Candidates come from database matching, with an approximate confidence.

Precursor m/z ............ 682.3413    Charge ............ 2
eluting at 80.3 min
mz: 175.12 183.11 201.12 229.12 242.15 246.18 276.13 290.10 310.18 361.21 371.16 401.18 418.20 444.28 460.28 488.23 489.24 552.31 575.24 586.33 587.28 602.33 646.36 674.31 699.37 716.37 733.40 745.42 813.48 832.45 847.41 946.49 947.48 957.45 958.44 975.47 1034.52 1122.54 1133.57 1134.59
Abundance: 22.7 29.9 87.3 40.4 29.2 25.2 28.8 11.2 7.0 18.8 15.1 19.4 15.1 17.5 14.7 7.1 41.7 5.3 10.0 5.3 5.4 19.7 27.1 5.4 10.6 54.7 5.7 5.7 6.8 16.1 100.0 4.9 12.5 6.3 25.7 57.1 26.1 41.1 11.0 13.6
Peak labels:
y1: 175.12
b3: 242.15
int. FQ: 276.13
y3-NH3: 401.18
y3: 418.20
y4: 489.24
y5: 602.33
y6: 716.37
y7: 847.41
y8-H2O: 957.45
y8-NH3: 958.44
y8: 975.47
y9: 1122.54
Match: AGIFQMNIANER
Match confidence: very strong, 99%
Mods: none
Elemental formula: C58H94N18O18S
Backbone bonds with an ion: 8 of 11
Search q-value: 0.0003
Organism: Salmo salar
Neutral mass: 1362.668 Da
Likely also present: EVVSDSVWVDVK, 2+, precursor 681.35. Ions: b2 229.12, y2 246.18, y3 361.21, y4 460.28, y5 646.36, y6 745.42, y7 832.45, y8 947.48, y9 1034.52, y10 1133.57

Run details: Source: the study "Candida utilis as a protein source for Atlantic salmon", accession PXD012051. Source species: Salmo salar. Conditions of this sample: material: blood plasma. Proteins were subjected to digestion with trypsin. Which instrument? Q Exactive.